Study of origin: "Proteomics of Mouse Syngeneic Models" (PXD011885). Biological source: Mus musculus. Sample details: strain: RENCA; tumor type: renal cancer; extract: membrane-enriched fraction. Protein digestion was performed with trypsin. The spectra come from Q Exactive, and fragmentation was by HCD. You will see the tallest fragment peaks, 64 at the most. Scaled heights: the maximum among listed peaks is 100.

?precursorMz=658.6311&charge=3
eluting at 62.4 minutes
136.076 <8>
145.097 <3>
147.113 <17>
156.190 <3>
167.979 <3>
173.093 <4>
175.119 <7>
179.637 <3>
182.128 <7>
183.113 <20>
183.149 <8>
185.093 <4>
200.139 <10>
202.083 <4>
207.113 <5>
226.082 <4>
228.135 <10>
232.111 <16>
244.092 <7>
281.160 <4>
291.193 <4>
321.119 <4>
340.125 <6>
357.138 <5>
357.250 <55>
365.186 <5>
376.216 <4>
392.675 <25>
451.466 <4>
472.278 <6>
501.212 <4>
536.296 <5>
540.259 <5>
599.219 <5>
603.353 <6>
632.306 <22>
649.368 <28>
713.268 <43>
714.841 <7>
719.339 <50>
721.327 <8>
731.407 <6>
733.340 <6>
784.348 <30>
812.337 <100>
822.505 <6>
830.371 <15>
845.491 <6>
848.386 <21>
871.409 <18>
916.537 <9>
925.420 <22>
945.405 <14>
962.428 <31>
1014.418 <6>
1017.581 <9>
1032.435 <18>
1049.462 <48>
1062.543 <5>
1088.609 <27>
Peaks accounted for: 147.113 y1, 357.250 y3, 472.278 y4, 632.306 y5, 719.339 y6, 848.386 y7, 962.428 y8, 1049.462 y9, 713.268 b7, 357.138 b7 2+, 812.337 b8, 925.420 b9, 830.371 y7-H2O, 945.405 y8-NH3, 1032.435 y9-NH3, 232.111 a2, 202.083 int. SN, 226.082 int. NE-H2O, 244.092 int. NE, 340.125 int. SHD
Best match: C(cam)VSHDGGVLSNESC(cam)DPLK
Probability correct: 99%
Competing matches: none in contention
Chemical formula: C79H128N24O31S2
Bond coverage: 10 of 17
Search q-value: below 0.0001
Stretches of unproven order: C1-G7, P16-L17